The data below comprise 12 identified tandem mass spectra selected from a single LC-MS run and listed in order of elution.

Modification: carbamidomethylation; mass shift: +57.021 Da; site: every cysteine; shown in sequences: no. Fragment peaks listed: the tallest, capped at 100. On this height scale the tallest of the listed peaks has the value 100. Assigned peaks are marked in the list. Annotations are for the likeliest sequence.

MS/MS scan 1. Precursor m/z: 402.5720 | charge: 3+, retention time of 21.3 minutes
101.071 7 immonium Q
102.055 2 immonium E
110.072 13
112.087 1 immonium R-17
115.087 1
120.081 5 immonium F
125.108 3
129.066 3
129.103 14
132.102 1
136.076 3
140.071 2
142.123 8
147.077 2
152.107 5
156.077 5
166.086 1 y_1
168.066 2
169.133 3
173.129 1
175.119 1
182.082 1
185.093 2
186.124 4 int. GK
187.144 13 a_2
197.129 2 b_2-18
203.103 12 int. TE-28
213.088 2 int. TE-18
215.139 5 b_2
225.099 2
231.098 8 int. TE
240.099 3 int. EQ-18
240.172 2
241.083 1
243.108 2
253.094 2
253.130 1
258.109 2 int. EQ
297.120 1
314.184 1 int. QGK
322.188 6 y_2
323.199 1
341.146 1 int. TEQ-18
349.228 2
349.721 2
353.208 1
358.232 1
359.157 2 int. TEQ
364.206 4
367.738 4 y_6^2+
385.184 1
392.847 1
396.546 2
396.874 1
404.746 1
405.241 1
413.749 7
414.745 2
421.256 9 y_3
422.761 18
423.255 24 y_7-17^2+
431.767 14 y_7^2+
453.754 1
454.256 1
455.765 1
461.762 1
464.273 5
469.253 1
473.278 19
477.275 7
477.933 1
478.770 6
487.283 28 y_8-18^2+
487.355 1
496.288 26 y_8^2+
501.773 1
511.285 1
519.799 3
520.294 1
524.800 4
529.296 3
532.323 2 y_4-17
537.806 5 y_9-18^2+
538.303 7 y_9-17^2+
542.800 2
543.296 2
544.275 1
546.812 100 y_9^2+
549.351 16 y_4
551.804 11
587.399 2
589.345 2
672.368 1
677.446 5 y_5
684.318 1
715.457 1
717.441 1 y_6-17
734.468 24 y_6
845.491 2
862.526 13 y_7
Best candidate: LTEQGKKVRF, probability 0.99
Molecular formula: C54H92N16O15; Measured neutral mass: 1204.694 Da; Termini: one end was not made by the enzyme

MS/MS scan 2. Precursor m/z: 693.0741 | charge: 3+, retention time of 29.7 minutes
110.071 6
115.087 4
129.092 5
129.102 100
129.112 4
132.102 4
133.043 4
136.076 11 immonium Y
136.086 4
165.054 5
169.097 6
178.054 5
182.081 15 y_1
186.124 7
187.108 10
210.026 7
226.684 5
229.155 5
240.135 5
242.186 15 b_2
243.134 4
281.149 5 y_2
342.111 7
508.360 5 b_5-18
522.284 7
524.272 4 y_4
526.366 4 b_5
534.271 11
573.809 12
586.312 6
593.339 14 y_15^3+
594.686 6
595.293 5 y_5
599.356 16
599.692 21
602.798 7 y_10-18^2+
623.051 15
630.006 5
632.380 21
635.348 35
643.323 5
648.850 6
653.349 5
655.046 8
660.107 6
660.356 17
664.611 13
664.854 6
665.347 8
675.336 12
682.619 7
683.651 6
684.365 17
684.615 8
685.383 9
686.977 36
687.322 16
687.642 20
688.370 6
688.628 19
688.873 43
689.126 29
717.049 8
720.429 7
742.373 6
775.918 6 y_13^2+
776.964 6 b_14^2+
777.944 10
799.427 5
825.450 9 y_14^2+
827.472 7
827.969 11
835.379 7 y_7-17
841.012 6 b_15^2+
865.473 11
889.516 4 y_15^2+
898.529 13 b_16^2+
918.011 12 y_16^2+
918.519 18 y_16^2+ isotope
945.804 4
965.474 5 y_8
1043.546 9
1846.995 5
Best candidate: LKGKVVTKEKIQEAKDVY isolated at M+1, probability 0.90
Molecular formula: C94H162N24O28; Measured neutral mass: 2076.200 Da (M+1 peak)

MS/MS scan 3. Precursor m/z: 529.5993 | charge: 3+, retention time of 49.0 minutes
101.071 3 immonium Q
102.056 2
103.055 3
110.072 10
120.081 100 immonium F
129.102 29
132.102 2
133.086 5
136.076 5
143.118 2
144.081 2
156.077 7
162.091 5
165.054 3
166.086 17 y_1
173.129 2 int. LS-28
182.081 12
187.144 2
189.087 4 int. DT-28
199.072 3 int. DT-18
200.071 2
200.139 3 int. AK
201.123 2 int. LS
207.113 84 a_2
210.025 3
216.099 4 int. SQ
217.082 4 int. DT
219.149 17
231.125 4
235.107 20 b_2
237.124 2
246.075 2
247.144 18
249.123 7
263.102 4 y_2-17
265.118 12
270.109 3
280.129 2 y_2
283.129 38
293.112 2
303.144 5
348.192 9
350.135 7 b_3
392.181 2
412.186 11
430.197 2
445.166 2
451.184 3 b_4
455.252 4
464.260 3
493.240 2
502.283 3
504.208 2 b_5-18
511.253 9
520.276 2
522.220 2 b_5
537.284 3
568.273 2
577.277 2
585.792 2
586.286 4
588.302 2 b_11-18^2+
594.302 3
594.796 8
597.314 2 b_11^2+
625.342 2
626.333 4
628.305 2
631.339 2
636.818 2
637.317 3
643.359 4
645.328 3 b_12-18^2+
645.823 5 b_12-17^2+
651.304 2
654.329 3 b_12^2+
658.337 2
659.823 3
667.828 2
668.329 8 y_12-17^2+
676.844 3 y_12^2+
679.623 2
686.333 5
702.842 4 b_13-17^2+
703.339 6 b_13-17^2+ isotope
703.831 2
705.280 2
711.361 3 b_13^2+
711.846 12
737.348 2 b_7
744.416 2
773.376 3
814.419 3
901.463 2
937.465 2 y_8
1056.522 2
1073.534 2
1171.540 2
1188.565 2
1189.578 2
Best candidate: SFDTAKSKLSQNNF, probability 0.99
Molecular formula: C69H107N19O24; Measured neutral mass: 1585.776 Da; Termini: one end was not made by the enzyme

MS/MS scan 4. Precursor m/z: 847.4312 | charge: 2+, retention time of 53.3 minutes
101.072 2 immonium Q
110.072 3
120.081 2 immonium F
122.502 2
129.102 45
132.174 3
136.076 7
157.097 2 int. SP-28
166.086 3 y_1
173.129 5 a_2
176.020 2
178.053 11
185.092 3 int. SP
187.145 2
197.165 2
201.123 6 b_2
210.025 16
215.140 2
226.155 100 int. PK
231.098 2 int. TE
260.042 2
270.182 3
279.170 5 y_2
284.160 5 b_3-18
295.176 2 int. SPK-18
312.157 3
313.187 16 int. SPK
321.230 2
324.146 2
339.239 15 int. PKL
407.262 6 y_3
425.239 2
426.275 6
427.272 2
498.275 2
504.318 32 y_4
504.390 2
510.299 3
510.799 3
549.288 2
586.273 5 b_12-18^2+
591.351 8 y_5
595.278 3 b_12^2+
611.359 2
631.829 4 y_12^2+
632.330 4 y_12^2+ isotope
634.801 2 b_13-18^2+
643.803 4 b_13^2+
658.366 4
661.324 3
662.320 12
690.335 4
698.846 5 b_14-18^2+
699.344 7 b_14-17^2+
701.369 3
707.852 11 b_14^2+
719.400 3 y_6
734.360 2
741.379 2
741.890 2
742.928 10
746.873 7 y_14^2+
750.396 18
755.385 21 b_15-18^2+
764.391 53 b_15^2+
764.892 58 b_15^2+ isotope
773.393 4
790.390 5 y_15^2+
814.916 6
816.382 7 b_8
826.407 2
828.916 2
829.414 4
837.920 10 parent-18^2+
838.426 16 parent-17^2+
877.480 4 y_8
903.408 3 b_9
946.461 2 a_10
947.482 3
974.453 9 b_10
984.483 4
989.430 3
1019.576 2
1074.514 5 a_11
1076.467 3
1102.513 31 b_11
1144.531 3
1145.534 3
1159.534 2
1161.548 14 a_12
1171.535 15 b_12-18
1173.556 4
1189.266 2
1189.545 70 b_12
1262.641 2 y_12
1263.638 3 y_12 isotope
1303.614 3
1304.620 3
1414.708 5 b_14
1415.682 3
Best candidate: LSTEGGRDSAQSPKLF isolated at M+1, probability 0.99
Molecular formula: C72H117N21O26; Measured neutral mass: 1692.848 Da (M+1 peak)

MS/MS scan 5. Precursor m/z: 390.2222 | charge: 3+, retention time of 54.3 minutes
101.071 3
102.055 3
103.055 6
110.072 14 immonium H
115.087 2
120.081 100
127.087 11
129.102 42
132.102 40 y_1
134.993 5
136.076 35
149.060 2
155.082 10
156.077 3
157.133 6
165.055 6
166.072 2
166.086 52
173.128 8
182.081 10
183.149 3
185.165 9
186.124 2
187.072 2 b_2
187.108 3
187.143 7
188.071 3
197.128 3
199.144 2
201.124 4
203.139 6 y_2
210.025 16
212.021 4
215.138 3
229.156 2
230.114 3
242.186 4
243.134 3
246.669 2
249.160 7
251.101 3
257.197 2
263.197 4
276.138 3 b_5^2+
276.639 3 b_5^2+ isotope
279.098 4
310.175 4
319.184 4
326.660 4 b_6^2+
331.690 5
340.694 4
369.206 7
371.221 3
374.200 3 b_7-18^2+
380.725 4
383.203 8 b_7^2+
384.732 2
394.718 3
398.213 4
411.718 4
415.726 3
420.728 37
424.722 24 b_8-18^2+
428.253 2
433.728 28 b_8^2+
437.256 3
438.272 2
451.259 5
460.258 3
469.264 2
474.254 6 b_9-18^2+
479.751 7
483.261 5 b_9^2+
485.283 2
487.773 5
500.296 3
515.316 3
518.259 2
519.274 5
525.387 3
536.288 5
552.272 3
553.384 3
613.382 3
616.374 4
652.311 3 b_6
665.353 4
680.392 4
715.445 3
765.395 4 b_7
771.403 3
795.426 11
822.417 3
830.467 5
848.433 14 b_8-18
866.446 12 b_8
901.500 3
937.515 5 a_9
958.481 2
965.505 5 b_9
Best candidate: ADHARTITVAL isolated at M+1, probability 0.99
Molecular formula: C50H86N16O16; Measured neutral mass: 1167.645 Da (M+1 peak)

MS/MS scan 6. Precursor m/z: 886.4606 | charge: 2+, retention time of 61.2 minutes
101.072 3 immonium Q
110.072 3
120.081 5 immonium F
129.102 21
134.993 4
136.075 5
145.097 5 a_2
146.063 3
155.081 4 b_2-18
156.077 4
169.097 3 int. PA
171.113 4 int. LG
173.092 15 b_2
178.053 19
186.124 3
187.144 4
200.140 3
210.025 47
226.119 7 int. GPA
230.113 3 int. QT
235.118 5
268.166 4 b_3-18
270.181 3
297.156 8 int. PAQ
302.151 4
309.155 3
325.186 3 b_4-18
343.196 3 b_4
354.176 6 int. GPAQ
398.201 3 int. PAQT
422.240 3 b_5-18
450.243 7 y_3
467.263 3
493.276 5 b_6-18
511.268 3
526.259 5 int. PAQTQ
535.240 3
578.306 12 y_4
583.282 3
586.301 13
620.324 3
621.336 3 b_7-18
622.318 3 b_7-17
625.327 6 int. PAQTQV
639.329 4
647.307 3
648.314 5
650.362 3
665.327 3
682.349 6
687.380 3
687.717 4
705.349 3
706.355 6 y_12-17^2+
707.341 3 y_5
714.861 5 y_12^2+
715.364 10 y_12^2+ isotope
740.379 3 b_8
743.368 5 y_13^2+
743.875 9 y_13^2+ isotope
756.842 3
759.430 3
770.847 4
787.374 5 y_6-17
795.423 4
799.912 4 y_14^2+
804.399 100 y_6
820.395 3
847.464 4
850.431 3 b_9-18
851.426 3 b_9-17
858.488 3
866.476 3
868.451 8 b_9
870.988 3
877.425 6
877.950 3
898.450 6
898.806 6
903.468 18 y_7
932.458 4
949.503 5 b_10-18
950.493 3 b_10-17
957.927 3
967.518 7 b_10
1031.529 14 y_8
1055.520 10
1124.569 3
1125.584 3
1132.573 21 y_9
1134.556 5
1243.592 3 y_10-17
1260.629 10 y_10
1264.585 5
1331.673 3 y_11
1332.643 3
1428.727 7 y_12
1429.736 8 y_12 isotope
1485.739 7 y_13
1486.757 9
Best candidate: TALGPAQTQVPEQRQF isolated at M+1, probability 0.99
Molecular formula: C77H123N23O25; Measured neutral mass: 1770.907 Da (M+1 peak)

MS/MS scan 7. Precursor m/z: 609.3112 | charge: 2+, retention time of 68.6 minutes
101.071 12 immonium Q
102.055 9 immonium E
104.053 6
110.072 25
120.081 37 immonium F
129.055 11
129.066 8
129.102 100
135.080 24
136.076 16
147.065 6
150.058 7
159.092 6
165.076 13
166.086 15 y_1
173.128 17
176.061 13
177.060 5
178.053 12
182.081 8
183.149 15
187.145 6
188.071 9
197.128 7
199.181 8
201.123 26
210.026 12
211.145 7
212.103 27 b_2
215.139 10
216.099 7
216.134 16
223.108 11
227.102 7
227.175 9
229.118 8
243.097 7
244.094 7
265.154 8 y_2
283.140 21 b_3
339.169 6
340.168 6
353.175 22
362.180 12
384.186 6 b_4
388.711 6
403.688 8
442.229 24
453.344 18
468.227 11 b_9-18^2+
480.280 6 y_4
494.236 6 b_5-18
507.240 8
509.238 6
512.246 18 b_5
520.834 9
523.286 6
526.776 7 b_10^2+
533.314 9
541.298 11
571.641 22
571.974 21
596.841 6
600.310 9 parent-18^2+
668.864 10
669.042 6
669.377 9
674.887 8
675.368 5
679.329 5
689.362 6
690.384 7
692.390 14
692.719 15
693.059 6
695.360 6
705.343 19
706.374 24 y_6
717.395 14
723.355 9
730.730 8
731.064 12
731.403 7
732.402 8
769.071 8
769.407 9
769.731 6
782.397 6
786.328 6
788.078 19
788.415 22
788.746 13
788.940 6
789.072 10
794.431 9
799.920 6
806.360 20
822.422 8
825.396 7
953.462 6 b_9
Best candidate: PNATQPESKVF, probability 0.99
Molecular formula: C54H84N14O18; Measured neutral mass: 1216.608 Da; Termini: one end was not made by the enzyme

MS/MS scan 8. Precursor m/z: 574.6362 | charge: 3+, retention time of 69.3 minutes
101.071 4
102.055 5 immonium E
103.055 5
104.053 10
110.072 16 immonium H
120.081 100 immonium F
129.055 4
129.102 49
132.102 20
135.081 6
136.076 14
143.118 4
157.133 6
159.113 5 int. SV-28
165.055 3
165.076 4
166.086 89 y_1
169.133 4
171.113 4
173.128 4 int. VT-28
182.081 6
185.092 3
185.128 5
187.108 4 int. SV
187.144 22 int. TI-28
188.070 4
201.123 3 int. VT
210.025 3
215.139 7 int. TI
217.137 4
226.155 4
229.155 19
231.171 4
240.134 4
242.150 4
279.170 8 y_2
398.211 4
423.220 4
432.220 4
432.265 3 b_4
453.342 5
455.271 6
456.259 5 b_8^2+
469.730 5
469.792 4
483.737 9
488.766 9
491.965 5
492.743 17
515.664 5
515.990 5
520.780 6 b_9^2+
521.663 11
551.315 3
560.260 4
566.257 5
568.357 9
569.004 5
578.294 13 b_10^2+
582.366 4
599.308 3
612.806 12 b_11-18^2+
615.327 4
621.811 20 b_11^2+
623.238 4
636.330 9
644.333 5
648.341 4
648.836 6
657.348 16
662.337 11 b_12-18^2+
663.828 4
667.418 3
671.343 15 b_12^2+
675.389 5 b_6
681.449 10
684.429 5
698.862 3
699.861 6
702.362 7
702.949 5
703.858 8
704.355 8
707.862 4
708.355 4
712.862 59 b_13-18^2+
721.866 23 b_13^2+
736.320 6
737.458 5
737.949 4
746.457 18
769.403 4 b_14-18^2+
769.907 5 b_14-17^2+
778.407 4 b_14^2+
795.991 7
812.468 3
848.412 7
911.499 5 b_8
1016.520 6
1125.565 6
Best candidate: KGFVKDVHEDSVTIF isolated at M+1, probability 0.99
Molecular formula: C79H121N19O24; Measured neutral mass: 1720.887 Da (M+1 peak)

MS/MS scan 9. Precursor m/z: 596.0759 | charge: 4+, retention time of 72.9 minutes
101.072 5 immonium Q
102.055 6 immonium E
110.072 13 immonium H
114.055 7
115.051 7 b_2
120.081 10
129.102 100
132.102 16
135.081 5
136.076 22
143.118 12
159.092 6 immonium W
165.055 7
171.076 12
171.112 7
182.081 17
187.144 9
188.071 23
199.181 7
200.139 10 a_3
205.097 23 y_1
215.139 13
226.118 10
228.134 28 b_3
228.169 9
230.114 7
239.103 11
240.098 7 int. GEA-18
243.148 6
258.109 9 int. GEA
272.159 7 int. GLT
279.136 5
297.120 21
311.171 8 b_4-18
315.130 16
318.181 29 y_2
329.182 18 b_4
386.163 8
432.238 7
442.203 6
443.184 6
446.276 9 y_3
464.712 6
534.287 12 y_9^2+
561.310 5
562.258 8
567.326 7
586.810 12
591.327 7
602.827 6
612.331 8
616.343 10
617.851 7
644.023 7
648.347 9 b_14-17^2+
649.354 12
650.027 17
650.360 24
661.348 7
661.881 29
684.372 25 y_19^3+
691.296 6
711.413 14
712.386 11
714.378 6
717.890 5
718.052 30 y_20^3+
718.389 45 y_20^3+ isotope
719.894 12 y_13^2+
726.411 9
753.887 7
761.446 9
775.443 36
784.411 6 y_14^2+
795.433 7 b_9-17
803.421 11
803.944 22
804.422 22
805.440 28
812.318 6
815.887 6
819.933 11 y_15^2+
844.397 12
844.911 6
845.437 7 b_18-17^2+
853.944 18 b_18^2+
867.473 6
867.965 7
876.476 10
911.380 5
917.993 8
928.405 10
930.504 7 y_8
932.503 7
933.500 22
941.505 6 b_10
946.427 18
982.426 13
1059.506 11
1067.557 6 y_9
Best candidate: GGLTGLNKAETAAKHGEAQVKIW isolated at M+2, probability 0.99
Molecular formula: C105H171N31O32; Measured neutral mass: 2380.274 Da (M+2 peak)

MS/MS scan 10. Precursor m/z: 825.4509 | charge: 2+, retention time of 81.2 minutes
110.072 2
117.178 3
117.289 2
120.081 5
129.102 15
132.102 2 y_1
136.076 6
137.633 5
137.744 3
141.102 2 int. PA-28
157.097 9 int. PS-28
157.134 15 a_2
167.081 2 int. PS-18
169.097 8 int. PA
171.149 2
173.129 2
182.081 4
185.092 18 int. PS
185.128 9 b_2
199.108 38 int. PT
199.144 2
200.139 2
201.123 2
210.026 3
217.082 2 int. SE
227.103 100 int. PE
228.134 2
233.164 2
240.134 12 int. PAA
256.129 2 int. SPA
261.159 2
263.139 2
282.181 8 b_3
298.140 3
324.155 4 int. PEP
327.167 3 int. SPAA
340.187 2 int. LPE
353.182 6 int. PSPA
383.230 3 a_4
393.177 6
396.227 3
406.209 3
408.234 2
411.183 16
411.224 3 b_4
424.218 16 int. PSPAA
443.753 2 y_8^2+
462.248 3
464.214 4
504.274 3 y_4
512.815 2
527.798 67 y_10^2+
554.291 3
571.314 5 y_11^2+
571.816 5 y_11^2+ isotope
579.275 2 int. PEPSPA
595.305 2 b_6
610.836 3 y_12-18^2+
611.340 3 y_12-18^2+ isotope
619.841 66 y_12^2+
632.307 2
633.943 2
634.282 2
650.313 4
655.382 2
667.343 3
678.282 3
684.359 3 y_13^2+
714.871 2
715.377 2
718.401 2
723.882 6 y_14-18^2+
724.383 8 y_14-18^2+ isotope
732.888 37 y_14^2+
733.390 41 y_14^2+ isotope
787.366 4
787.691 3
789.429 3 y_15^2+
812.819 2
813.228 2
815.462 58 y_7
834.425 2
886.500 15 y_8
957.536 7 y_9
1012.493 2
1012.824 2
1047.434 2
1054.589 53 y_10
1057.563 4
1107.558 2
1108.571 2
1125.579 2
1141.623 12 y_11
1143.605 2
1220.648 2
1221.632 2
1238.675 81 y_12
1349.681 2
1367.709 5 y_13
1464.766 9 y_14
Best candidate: ALPEPSPAAPTLRSEL isolated at M+1, probability 0.99
Molecular formula: C73H121N19O24; Measured neutral mass: 1648.887 Da (M+1 peak)

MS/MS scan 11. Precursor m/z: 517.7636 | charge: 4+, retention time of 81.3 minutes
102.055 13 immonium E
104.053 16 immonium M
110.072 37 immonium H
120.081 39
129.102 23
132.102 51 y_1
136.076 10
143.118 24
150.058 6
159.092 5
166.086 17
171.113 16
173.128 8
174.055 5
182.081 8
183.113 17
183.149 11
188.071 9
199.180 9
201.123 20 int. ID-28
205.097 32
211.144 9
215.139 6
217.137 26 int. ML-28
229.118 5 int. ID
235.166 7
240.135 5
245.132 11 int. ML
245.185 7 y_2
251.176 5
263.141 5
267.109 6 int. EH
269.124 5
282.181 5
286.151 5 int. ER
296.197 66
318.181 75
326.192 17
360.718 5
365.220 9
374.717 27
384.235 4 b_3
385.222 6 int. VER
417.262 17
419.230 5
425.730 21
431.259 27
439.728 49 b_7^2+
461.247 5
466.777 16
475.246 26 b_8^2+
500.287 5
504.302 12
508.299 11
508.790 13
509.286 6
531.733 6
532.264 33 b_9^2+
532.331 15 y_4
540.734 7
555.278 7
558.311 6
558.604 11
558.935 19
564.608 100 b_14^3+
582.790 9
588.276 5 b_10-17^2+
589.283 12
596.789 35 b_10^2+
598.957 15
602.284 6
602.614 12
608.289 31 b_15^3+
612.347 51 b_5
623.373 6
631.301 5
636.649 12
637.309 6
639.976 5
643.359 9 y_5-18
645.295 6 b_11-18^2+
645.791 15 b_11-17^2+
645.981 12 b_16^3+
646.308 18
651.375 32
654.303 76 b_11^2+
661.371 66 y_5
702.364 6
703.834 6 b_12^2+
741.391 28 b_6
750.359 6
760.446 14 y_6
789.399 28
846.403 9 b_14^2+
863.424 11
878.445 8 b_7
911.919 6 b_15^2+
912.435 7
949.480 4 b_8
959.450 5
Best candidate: LRNIDEHANEDVERMLL isolated at M+1, probability 0.99
Molecular formula: C86H143N27O30S; Measured neutral mass: 2067.025 Da (M+1 peak)

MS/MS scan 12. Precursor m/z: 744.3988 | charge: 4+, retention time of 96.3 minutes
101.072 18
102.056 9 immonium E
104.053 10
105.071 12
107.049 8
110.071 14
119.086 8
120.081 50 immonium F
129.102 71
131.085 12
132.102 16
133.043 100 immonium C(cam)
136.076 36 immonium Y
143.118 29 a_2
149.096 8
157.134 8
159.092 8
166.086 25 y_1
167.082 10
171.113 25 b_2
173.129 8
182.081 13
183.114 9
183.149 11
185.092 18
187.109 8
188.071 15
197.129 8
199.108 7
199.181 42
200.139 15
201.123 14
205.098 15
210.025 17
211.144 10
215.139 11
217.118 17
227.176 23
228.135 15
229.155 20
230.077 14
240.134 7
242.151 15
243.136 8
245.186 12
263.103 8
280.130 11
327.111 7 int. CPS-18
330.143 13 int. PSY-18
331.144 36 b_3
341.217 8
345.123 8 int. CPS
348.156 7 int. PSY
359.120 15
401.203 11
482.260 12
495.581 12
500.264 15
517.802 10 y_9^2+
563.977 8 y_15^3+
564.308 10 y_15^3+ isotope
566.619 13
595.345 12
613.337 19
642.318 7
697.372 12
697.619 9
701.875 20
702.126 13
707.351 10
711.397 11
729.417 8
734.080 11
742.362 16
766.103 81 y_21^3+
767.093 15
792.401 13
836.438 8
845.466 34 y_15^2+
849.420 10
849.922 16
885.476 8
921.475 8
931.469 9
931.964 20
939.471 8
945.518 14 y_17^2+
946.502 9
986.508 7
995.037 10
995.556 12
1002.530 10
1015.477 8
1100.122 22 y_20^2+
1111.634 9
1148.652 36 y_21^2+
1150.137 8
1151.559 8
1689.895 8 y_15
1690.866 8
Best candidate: AVCPSYPPIVTVPKSIDDEALRKVATF isolated at M+1, probability 0.90
Molecular formula: C135H217N33O40S; Measured neutral mass: 2973.566 Da (M+1 peak)

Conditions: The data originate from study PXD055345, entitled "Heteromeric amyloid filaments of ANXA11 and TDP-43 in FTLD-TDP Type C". Species of origin: Homo sapiens. Proteins were cut into peptides with chymotrypsin. Instrument used: Q Exactive Plus. Fragmentation used: HCD.